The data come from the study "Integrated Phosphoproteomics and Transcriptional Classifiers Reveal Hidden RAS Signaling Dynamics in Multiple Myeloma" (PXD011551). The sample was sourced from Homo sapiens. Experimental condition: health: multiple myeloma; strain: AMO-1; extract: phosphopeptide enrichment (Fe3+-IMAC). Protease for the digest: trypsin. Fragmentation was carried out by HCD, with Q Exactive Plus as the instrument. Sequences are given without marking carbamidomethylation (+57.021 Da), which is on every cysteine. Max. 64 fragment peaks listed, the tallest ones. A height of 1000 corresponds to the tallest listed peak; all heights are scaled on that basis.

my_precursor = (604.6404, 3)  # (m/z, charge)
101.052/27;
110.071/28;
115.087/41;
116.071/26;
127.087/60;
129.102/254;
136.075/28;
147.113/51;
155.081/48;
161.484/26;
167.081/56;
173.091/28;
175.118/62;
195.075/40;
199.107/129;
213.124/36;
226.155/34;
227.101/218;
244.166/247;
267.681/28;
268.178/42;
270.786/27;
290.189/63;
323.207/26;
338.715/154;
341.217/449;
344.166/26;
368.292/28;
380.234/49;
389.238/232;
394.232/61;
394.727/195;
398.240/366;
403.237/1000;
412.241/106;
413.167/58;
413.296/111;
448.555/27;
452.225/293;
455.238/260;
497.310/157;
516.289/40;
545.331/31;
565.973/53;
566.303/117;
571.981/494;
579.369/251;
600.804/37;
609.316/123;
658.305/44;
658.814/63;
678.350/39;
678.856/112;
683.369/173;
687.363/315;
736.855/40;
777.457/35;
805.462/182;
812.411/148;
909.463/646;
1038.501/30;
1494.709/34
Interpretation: KRKPS[Phospho]PEPEGEVGPPK (confidence 99%)
Calculated monoisotopic mass: 1810.8979 Da; Precursor error: +0.8 ppm; Explained intensity: 79%; Backbone bonds with an ion: 10 of 15; Protein: Interferon regulatory factor 2-binding protein 2 (IRF2BP2, Q7Z5L9); Residues: 356-371; Organism: Homo sapiens; Neutral mass: 1810.899 Da; Stretches of unproven order: K1-K3, P4-P6, G10-E11
Peaks accounted for: 147.11 = y1 +K, 244.17 = y2 +P, 341.22 = y3 +P, 398.24 = y4 +G, 497.31 = y5 +V, 683.37 = y7 +GE, 812.41 = y8 +E, 909.46 = y9 +P, 455.24 = y9(2+), 1038.50 = y10 +E, 413.30 = b3 +KRK, 452.23 = b7(2+), 658.31 = b11(2+), 129.10 = y1-H2O, 226.16 = y2-H2O, 323.21 = y3-H2O, 609.32 = y6-NH3, 268.18 = b2-NH3, 579.37 = b5-H3PO4, 290.19 = b5-H3PO4(2+), 338.72 = b6-H3PO4(2+), 805.46 = b7-H3PO4, 403.24 = b7-H3PO4(2+), 516.29 = b9-H3PO4(2+), 687.36 = b13-H3PO4(2+), 571.98 = precursor-H3PO4(3+), 127.09 = int(GP-CO), 155.08 = int(GP), 199.11 = int(PE-CO), 227.10 = int(PE), 413.17 = int(EPEG)